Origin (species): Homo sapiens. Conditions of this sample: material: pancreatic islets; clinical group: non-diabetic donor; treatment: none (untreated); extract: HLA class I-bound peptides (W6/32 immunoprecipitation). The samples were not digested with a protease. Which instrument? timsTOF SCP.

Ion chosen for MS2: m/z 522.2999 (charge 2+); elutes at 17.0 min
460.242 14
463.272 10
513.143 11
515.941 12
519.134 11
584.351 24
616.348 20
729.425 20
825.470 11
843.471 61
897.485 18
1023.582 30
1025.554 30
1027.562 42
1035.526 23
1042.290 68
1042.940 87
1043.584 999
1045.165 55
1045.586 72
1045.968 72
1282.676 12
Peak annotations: y4 = 460.242 | b5 = 584.351 | y5 = 616.348 | y6 = 729.425 | y7-H2O = 825.470 | y7 = 843.471 | b8 = 897.485 | prec = 1043.584
Likeliest peptide: SLNLRPTDK - fairly high, 90%
Precursor error: +7.8 ppm
Intensity explained: 69%
Bonds covered: 5 of 8
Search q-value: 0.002
Source protein: Protein Hook homolog 2 (HOOK2, Q96ED9)
Protein's organism: Homo sapiens
Order not fixed by the main ion series: S1-L2, P6-D8